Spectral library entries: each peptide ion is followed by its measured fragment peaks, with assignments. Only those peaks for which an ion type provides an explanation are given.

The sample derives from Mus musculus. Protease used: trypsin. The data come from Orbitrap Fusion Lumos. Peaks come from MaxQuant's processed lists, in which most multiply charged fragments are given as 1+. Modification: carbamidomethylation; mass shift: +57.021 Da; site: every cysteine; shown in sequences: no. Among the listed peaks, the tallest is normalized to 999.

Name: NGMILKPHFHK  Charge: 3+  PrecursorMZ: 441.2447
120.081 289 F immonium
129.103 859 y1-H2O
130.087 112 y1-NH3
144.077 146 a2
147.113 179 y1
172.072 207 b2
266.162 163 y2-H2O
303.113 118 b3
333.181 92 y5²⁺
431.238 440 y3
568.301 183 y4
665.354 999 y5
793.449 395 y6
906.532 351 y7
Reliability: 99%

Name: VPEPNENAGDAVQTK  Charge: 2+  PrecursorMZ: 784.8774
169.133 67 a2
197.129 102 b2
248.160 128 y2
326.171 80 b3
359.194 62 y3-NH3
376.220 73 y3
546.326 100 y5
718.375 114 y7
775.881 47 p-H2O²⁺
789.412 92 y8
903.456 94 y9
1023.444 94 b10
1032.496 64 y10
1094.475 104 b11
1146.543 75 y11
1243.593 999 y12
1354.625 46 y13-H2O
1372.643 127 y13
1469.686 171 y14
Reliability: 99%

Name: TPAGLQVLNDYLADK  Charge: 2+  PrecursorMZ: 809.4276
136.076 269 Y immonium
147.112 200 y1
169.097 191 int PA
171.113 341 a2
199.107 380 b2
226.119 251 int PAG
228.134 111 int QV
242.150 141 a3
252.134 240 b3-H2O
262.141 272 y2
270.146 318 b3
309.157 122 b4-H2O
327.166 454 b4
333.178 412 y3
339.203 179 int PAGL
412.256 224 a5
422.239 230 b5-H2O
440.252 220 b5
446.263 216 y4
467.264 150 int PAGLQ
550.303 169 b6-H2O
568.308 157 b6
609.324 348 y5
667.379 224 b7
724.357 137 y6
758.903 487 y14²⁺
838.398 439 y7
951.479 999 y8
1009.532 285 b10
1032.536 142 y9-H2O
1050.546 835 y9
1172.608 184 b11
1178.598 733 y10
1291.686 330 y11
1348.714 653 y12
1419.744 425 y13
Reliability: 99%

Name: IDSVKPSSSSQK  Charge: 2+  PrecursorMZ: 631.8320
129.102 325 y1-H2O
130.086 56 y1-NH3
147.113 78 y1
201.123 71 a2
229.118 164 b2
258.146 63 y2-NH3
298.140 200 b3-H2O
316.150 241 b3
397.207 78 b4-H2O
424.727 101 y8²⁺
575.288 177 y11²⁺
623.299 86 y6
702.341 81 y7-H2O
703.328 70 y7-NH3
720.349 999 y7
848.443 311 y8
947.506 64 y9
1149.570 53 y11
Reliability: 99%

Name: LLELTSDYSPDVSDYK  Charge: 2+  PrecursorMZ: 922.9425
199.180 714 a2
227.175 667 b2
310.176 218 y2
356.218 733 b3
494.227 260 y4-H2O
512.238 451 y4
611.304 278 y5
823.384 999 y7
910.415 659 y8
1073.481 516 y9
1188.504 433 y10
1275.538 935 y11
1376.587 948 y12
1489.670 298 y13
1618.714 200 y14
Reliability: 99%

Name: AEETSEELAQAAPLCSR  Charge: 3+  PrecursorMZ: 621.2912
173.092 134 a2
175.119 185 y1
201.087 121 b2
316.664 135 y5²⁺
632.319 999 y5
703.356 347 y6
774.395 325 y7
776.297 88 b7
902.453 186 y8
973.485 93 y9
Reliability: 99%